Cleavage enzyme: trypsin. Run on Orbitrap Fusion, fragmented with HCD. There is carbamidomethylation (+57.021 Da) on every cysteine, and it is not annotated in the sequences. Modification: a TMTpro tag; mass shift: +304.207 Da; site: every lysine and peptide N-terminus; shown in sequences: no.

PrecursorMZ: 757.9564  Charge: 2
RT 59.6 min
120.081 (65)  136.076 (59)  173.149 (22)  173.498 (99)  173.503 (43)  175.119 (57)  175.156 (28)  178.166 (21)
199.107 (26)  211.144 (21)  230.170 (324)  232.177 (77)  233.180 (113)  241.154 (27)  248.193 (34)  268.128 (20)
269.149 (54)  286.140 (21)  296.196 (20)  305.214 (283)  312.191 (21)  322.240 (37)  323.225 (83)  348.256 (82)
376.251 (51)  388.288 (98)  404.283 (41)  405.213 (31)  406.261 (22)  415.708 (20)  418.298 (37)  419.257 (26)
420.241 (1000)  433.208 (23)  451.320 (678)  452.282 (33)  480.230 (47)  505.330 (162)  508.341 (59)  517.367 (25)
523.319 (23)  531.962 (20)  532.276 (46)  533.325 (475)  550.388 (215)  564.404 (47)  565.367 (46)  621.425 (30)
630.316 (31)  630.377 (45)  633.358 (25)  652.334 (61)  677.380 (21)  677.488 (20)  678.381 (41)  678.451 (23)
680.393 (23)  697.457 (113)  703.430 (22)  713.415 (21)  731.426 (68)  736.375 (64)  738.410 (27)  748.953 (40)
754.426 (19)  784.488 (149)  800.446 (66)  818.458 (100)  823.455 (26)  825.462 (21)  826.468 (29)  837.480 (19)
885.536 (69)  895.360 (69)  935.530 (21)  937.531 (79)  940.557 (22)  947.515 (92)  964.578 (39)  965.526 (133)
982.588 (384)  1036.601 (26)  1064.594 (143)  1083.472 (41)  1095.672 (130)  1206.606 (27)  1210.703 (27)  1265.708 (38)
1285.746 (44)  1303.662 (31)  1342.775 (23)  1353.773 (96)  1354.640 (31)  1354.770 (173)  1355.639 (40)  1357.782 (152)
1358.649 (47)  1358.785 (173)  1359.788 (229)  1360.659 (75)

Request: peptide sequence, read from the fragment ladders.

Precursor: m/z 757.9564; charge: 2+; neutral mass: 1513.898 Da.

Take water plus a proton (19.018) as the start and read the y series from the C-terminus:
y1 451.320: +432.302 = K(+304.21)
y2 550.388: +99.068 = V
y3 697.457: +147.069 = F
y4 784.488: +87.031 = S
y5 885.536: +101.048 = T
y6 982.588: +97.052 = P
y7 1095.672: +113.084 = L/I
Subtracting the last y ion from MH+: 419.23 = D with the terminal +304.21

Reading from the N-terminal end, the b series starts at a proton (1.007):
b1 420.241: +419.234 = D with the terminal +304.21
b2 533.325: +113.084 = L/I
b3 630.377: +97.052 = P
b4 731.426: +101.049 = T
b5 818.458: +87.032 = S
b6 965.526: +147.068 = F
b7 1064.594: +99.068 = V
Step from the last b ion to MH+ less water: 432.30 = K(+304.21)

DLPTSFVK is the matched peptide, and its calculated mass is 1513.900 Da. Note that the steps do not separate L from I.

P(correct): 0.99
Identified fragments: 420.241 (b1); 451.320 (y1); 533.325 (b2); 982.588 (y6); 305.214 (whole tag); 550.388 (y2); 505.330 (a2); 784.488 (y4); 1064.594 (b7); 965.526 (b6); 1095.672 (y7); 697.457 (y3); 818.458 (b5); 947.515 (b6-H2O); 937.531 (a6); 885.536 (y5); 731.426 (b4); 800.446 (b5-H2O); 120.081 (F immonium); 532.276 (int(PTSFV)); 630.377 (b3); 748.953 (parent-H2O++); 964.578 (y6-H2O); 199.107 (int(PT)); 1036.601 (a7); 433.208 (int(PTSF)); 703.430 (a4); 286.140 (int(PTS)); 312.191 (int(LPT)); 713.415 (b4-H2O); 211.144 (int(LP)); 268.128 (int(PTS-H2O))